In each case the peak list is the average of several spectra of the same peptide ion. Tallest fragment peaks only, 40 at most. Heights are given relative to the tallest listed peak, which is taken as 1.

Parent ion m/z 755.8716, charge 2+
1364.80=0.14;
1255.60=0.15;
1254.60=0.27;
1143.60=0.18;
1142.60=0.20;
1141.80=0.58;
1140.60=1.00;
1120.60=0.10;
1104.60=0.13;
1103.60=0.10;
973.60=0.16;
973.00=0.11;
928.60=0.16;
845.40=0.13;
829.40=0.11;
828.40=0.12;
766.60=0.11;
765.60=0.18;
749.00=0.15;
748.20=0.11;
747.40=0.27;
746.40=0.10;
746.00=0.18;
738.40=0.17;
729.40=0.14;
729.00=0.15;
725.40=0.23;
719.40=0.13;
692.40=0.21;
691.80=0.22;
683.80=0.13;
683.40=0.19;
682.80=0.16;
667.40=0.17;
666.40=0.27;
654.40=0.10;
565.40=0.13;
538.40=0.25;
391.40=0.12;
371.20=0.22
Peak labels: 371.20 (b4), 391.40 (y3), 538.40 (y4), 565.40 (b6-18), 666.40 (y5), 729.40 (b7-17), 746.40 (b7), 765.60 (y6), 766.60 (y6 iso1), 828.40 (b8-17), 845.40 (b8), 928.60 (y7), 973.60 (b9), 1103.60 (b10-17), 1120.60 (b10), 1140.60 (y9), 1254.60 (y10), 1255.60 (y10 iso1), 1364.80 (b12 or y11-18)
Peptide matches:
  GAQNPDYVQFMIK (firm)
Modifications: none
Elemental formula: C68H103N17O20S
Residues the ladder does not order: G1-Q3, P5-D6, M11-K13

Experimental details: The sample was sourced from Danio rerio. Fragment ions were generated by CID. Low-resolution MS/MS; allow 0.5 m/z on fragment masses.